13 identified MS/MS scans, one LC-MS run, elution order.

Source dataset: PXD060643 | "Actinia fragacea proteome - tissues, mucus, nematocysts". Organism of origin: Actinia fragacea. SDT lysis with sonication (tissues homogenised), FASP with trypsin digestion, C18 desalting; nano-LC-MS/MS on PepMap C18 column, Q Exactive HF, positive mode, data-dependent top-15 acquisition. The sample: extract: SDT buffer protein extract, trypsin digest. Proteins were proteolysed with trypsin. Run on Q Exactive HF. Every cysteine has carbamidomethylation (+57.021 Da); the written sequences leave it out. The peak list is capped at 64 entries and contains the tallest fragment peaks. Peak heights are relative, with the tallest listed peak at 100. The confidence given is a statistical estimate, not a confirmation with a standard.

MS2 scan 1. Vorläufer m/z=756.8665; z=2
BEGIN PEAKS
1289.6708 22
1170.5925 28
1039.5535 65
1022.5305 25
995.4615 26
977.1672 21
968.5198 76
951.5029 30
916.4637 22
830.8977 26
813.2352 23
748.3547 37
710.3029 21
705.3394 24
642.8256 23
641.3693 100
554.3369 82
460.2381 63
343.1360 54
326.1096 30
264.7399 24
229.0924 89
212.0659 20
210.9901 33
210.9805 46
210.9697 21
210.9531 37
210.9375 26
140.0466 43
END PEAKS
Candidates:
  NNNMANNVSPGRPK	high
Peaks accounted for:
ion	m/z
b2-NH3	212.0659
b2	229.0924
b3-NH3	326.1096
b3	343.1360
y5	554.3369
y6	641.3693
y12++	642.8256
p-NH3++	748.3547
y9-NH3	951.5029
y9	968.5198
y10-NH3	1022.5305
y10	1039.5535
y11	1170.5925

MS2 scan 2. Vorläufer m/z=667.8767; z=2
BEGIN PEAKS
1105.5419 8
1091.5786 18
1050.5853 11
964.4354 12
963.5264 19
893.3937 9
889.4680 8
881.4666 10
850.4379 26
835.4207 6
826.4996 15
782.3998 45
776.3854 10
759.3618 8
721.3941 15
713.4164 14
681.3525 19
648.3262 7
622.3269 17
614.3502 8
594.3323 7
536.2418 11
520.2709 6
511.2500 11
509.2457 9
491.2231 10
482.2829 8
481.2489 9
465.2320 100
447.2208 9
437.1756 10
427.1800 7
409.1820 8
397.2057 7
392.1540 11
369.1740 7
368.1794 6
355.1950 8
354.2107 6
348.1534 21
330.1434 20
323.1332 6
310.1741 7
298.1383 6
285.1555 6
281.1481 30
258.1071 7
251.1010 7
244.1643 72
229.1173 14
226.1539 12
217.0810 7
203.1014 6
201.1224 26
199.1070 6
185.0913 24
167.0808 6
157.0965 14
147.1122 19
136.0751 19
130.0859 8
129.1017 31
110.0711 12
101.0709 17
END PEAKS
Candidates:
  GVQSHLVEIQPK	very high
Peaks accounted for:
ion	m/z
Imm-Q	101.0709
Imm-H	110.0711
a2	129.1017
y1-NH3	130.0859
y1	147.1122
b2	157.0965
y2-H2O	226.1539
y2	244.1643
b3	285.1555
y3-H2O	354.2107
y3-NH3	355.1950
a5	481.2489
y8++	482.2829
b5	509.2457
a6	594.3323
y5	614.3502
b6	622.3269
y6	713.4164
b7	721.3941
y7	826.4996
b8	850.4379
b9	963.5264
y9	1050.5853
b10	1091.5786

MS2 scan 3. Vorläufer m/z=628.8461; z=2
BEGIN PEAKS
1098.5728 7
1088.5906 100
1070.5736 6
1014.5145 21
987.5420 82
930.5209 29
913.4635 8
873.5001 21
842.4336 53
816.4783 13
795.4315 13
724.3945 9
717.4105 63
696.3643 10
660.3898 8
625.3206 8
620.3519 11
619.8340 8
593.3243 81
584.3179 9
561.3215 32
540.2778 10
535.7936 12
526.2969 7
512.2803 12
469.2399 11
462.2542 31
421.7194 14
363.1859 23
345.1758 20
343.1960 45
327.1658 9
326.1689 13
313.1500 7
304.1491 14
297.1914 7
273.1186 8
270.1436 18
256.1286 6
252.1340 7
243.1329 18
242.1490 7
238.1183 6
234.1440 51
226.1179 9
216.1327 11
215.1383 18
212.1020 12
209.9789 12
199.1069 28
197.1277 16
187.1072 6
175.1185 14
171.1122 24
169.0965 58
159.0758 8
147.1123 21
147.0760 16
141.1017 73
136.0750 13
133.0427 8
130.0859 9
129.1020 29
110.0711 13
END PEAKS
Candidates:
  APTGGGVGVVVESK	very high
Peaks accounted for:
ion	m/z
y1-H2O	129.1020
y1-NH3	130.0859
a2	141.1017
y1	147.1123
internal TG	159.0758
b2	169.0965
internal PT-CO	171.1122
internal PT	199.1069
y2-H2O	216.1327
y2	234.1440
internal PTG-H2O	238.1183
a3	242.1490
b3-H2O	252.1340
internal PTG	256.1286
b3	270.1436
internal TGGG	273.1186
internal PTGG	313.1500
b4	327.1658
y3-H2O	345.1758
y3	363.1859
y4	462.2542
internal PTGGGV	469.2399
a7	512.2803
y12-H2O++	535.7936
b7	540.2778
y5	561.3215
y13-H2O++	584.3179
y13++	593.3243
p-H2O++	619.8340
y6	660.3898
b9	696.3643
y7	717.4105
b10	795.4315
y8	816.4783
y9	873.5001
y10	930.5209
y11	987.5420
y12-H2O	1070.5736
y12	1088.5906

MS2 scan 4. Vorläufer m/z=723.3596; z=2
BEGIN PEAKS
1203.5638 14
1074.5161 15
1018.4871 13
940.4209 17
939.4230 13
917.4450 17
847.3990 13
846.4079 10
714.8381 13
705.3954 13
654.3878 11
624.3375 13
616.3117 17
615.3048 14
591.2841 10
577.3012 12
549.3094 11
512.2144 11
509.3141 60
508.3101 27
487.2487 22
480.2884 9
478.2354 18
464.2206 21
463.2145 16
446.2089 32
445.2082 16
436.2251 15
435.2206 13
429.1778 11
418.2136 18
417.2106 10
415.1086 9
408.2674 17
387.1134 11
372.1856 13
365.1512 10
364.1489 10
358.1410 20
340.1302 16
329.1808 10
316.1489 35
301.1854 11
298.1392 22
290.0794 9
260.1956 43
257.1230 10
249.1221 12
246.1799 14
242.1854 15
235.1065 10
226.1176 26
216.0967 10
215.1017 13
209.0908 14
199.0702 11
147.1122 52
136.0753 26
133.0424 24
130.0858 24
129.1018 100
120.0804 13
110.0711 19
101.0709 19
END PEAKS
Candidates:
  NKENLEDDIEVK	high
Peaks accounted for:
ion	m/z
y1-H2O	129.1018
y1-NH3	130.0858
y1	147.1122
b2-NH3	226.1176
y2	246.1799
b3	372.1856
p-NH3++	714.8381
y7	847.3990
y9	1074.5161
y10	1203.5638

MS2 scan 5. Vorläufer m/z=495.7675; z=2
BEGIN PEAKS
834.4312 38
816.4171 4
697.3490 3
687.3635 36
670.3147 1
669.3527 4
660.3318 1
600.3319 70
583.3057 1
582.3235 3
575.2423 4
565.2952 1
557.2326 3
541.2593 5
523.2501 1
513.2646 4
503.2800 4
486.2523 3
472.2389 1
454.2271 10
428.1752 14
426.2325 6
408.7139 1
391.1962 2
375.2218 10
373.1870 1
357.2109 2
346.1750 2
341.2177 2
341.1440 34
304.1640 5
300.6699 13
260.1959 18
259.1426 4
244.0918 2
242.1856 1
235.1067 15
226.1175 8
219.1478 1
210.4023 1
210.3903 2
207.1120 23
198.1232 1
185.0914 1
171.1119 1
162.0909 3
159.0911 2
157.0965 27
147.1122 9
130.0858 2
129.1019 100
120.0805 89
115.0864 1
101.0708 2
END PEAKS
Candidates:
  GVFSPQDIK	very high
Peaks accounted for:
ion	m/z
Imm-Q	101.0708
Imm-F	120.0805
a2	129.1019
y1-NH3	130.0858
y1	147.1122
b2	157.0965
internal SP	185.0914
internal PQ-CO	198.1232
internal FS-CO	207.1120
internal PQ	226.1175
internal FS	235.1067
y2-H2O	242.1856
internal QD	244.0918
y2	260.1959
y5++	300.6699
b3	304.1640
internal PQD	341.1440
y3-H2O	357.2109
b4-H2O	373.1870
y3	375.2218
b4	391.1962
y7-H2O++	408.7139
internal SPQD	428.1752
internal PQDI	454.2271
y4-NH3	486.2523
y4	503.2800
y5-H2O	582.3235
y5-NH3	583.3057
y5	600.3319
y6-H2O	669.3527
y6	687.3635
y7-H2O	816.4171
y7	834.4312

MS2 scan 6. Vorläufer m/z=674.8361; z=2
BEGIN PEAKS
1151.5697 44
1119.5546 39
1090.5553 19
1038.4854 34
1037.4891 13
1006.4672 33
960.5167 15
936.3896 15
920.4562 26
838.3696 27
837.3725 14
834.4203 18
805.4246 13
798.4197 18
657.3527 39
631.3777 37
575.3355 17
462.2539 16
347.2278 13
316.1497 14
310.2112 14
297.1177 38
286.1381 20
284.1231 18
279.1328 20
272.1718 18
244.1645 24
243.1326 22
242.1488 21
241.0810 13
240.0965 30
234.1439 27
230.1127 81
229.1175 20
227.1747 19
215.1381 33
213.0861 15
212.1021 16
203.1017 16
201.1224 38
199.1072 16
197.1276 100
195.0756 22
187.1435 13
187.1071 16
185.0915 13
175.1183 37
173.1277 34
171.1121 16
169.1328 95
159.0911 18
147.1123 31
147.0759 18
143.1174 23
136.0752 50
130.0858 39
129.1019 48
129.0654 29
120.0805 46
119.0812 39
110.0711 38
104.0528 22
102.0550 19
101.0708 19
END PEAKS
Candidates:
  EQGLDTEIDISK selected as M+1	high
Peaks accounted for:
ion	m/z
Imm-Q	101.0708
a1	102.0550
y1-H2O	129.1019
y1-NH3	130.0858
y1	147.1123
a2	230.1127
y2	234.1439
b2-H2O	240.0965
b2-NH3	241.0810
internal GLD	286.1381
b3-H2O	297.1177
internal DIS	316.1497
y3	347.2278
y4	462.2539
y5	575.3355
y7	805.4246
y8	920.4562
y10	1090.5553

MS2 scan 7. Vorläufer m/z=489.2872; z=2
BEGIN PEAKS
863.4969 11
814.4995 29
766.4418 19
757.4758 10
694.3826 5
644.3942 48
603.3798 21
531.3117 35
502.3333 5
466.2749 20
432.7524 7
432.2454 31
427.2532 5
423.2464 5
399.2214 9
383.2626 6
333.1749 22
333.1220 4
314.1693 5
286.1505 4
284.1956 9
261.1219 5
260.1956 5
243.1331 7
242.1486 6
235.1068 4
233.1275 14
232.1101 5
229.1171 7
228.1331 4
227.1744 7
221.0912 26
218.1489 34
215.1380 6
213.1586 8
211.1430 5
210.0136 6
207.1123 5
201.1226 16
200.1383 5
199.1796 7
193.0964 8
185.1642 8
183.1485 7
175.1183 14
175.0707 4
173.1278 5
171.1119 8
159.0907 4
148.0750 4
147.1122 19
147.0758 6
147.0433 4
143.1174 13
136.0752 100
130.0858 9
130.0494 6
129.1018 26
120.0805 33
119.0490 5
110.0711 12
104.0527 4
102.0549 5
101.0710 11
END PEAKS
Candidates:
  YGILVVDAK	very high
Peaks accounted for:
ion	m/z
y1-H2O	129.1018
y1-NH3	130.0858
Imm-Y	136.0752
internal GI-CO	143.1174
y1	147.1122
internal GI	171.1119
internal LV-CO	185.1642
a2	193.0964
internal IL-CO	199.1796
y2-H2O	200.1383
y2-NH3	201.1226
internal LV	213.1586
y2	218.1489
b2	221.0912
internal IL	227.1744
internal GIL	284.1956
internal VVD	314.1693
y3	333.1749
internal GILV	383.2626
internal LVVD	427.2532
y4	432.2454
y5	531.3117
y6	644.3942
y7	757.4758
y8	814.4995

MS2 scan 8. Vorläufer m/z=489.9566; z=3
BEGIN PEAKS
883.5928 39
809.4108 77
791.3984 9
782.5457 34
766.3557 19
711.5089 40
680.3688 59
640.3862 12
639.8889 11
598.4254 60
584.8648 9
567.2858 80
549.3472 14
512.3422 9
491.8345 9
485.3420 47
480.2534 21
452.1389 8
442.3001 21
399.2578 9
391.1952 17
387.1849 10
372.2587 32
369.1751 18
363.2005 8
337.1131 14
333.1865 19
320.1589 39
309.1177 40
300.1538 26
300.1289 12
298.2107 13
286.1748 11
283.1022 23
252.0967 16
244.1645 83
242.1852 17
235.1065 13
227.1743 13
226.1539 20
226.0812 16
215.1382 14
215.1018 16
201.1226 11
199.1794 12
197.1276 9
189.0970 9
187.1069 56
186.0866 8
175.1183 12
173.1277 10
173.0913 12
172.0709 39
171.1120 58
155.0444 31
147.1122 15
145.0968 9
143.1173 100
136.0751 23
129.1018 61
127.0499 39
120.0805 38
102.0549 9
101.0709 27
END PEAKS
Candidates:
  GNQADVTALLLKPK	very high
Peaks accounted for:
ion	m/z
Imm-Q	101.0709
y1-H2O	129.1018
y1	147.1122
b2-NH3	155.0444
b2	172.0709
y2-H2O	226.1539
y2	244.1645
b3-NH3	283.1022
internal TAL	286.1748
internal ALL	298.2107
b3	300.1289
y3	372.2587
internal ADVT	387.1849
internal TALL	399.2578
y8++	442.3001
y4	485.3420
y9++	491.8345
y10++	549.3472
y11++	584.8648
y5	598.4254
y12-H2O++	639.8889
y12-NH3++	640.3862
y6	711.5089
y7	782.5457
y8	883.5928

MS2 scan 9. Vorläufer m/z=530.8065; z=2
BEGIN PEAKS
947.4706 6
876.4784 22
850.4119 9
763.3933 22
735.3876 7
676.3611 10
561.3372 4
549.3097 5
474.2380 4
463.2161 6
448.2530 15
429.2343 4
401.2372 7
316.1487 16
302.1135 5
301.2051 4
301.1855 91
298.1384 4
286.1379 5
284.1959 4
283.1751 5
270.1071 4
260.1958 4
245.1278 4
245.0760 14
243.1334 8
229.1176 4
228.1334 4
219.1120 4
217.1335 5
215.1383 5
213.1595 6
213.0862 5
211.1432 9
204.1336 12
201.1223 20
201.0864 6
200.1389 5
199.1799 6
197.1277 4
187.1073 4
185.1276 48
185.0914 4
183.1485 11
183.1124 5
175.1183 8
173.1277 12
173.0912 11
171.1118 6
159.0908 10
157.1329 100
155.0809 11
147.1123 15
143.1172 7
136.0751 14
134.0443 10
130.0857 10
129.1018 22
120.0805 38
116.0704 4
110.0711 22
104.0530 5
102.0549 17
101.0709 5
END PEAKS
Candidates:
  AILSDLFPGK	very high
Peaks accounted for:
ion	m/z
Imm-F	120.0805
y1-H2O	129.1018
y1-NH3	130.0857
y1	147.1123
internal PG	155.0809
a2	157.1329
internal LS-CO	173.1277
internal LS-H2O	183.1124
b2	185.1276
y2-NH3	187.1073
internal LS	201.1223
y2	204.1336
internal FP-CO	217.1335
internal DL	229.1176
internal FP	245.1278
y3-H2O	283.1751
internal LSD-H2O	298.1384
y3	301.1855
internal LSD	316.1487
internal ILSD	429.2343
y4	448.2530
internal SDLF	463.2161
y5	561.3372
y6	676.3611
y7	763.3933
y8	876.4784

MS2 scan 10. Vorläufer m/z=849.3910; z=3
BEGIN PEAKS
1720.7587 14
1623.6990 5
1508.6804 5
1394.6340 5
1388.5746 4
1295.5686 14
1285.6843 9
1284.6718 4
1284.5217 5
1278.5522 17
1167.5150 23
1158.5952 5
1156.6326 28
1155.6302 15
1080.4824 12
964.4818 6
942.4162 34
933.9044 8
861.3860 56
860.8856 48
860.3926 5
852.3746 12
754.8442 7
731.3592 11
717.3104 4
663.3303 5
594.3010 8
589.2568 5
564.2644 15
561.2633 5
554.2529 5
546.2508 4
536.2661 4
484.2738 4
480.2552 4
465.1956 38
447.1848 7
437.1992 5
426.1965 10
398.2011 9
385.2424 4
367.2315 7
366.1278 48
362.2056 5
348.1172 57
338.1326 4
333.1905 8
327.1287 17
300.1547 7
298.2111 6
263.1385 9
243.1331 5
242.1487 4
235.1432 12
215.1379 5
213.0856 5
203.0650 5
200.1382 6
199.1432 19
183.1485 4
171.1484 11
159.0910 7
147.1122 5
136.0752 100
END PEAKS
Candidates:
  DSYVVVYPDNVQSGYEHNFWK	very high
Peaks accounted for:
ion	m/z
Imm-Y	136.0752
y1	147.1122
Imm-W	159.0910
internal VV-CO	171.1484
internal VV	199.1432
b2	203.0650
internal PD	213.0856
internal YV-CO	235.1432
internal YV	263.1385
internal VVV	298.2111
internal PDN	327.1287
y2	333.1905
a3	338.1326
b3-H2O	348.1172
internal YVV	362.2056
b3	366.1278
internal PDNV	426.1965
a4	437.1992
b4-H2O	447.1848
b4	465.1956
y3	480.2552
a5	536.2661
b5-H2O	546.2508
internal PDNVQ	554.2529
b5	564.2644
y4	594.3010
b6	663.3303
y5	731.3592
y12++	754.8442
y14-NH3++	852.3746
y6	860.3926
y14++	860.8856
y14++ isotope	861.3860
y15-NH3++	933.9044
y15++	942.4162
y8	1080.4824
y9	1167.5150
y10-NH3	1278.5522
y10	1295.5686
y11	1394.6340
y12	1508.6804
y13	1623.6990
y14	1720.7587

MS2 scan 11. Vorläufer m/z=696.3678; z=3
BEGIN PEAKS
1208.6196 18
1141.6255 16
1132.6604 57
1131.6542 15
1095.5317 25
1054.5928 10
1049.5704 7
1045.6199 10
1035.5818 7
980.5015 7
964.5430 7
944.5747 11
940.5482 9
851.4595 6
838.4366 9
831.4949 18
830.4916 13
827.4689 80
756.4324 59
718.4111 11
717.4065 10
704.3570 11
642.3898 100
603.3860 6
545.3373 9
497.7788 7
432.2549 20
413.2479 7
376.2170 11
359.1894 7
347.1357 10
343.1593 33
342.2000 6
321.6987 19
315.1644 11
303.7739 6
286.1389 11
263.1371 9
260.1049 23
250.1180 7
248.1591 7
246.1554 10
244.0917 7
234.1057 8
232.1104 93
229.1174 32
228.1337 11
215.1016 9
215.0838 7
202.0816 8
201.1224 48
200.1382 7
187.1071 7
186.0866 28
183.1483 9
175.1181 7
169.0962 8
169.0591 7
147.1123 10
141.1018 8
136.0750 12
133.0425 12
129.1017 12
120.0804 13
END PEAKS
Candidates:
  DLNYGGVGGISNIANPISVAR	very high
Peaks accounted for:
ion	m/z
Imm-Y	136.0750
internal SV-H2O	169.0962
y1	175.1181
internal AN	186.0866
internal SV	187.1071
internal LN-CO	200.1382
a2	201.1224
internal SN	202.0816
internal LN	228.1337
b2	229.1174
y2	246.1554
a3	315.1644
y6++	321.6987
b3	343.1593
y4	432.2549
y5	545.3373
y6	642.3898
y7	756.4324
y8	827.4689
y9	940.5482
y10	1054.5928
y11	1141.6255

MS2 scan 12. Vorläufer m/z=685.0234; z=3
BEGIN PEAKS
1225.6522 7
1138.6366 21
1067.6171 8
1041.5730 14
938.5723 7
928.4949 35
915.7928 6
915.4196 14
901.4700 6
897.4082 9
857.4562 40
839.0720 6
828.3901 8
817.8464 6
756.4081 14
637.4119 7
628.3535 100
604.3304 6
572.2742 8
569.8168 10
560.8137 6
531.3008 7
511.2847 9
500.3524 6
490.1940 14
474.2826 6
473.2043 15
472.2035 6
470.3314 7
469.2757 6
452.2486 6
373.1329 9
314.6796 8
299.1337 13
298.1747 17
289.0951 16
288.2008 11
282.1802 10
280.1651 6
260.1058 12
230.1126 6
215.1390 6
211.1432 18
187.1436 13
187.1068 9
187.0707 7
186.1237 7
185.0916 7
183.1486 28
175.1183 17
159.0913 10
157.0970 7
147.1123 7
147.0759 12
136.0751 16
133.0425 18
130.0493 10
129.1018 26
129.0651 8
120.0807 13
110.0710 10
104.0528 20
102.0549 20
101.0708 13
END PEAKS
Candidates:
  GACTLDPLSPLATQPGWIR	very high
Peaks accounted for:
ion	m/z
a2	101.0708
b2	129.0651
Imm-C(cam)	133.0425
internal SP-CO	157.0970
Imm-W	159.0913
y1	175.1183
internal PL-CO	183.1486
internal SP	185.0916
internal TL-CO	187.1436
internal PL	211.1432
internal TL	215.1390
internal TQ	230.1126
internal PLS-H2O	280.1651
internal PLA	282.1802
y2	288.2008
b3	289.0951
internal PLS	298.1747
y5++	314.6796
y3	474.2826
internal CTLD	490.1940
internal PLATQ	511.2847
y4	531.3008
y10-H2O++	560.8137
y10++	569.8168
y11-H2O++	604.3304
y5	628.3535
y6	756.4081
b8	828.3901
y7	857.4562
b9-H2O	897.4082
b9	915.4196
y8	928.4949
y9	1041.5730
y10	1138.6366
y11	1225.6522

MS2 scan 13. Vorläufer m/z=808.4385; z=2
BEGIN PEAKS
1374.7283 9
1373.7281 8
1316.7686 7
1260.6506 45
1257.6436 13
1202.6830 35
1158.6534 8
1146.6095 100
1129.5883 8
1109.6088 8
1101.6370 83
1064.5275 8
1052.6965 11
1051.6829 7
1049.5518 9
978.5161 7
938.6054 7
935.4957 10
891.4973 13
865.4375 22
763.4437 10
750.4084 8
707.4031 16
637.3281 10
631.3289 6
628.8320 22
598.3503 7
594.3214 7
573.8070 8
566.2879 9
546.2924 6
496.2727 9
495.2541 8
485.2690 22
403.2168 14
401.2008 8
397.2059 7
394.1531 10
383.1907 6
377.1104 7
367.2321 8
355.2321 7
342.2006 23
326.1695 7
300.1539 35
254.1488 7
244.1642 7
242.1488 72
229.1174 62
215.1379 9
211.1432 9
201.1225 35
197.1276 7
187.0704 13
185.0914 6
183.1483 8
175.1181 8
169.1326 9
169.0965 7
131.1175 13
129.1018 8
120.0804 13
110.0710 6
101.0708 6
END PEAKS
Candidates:
  DLIQPAIDLATNGFK	very high
Peaks accounted for:
ion	m/z
Imm-Q	101.0708
Imm-F	120.0804
y1-H2O	129.1018
a2	201.1225
b2	229.1174
internal AID	300.1539
b3	342.2006
internal LIQ	355.2321
internal PAID	397.2059
internal DLAT	401.2008
y5	566.2879
y11++	573.8070
y12-H2O++	628.8320
y6	637.3281
y7	750.4084
y8	865.4375
y9	978.5161
y10	1049.5518
y11-NH3	1129.5883
y11	1146.6095
y12-NH3	1257.6436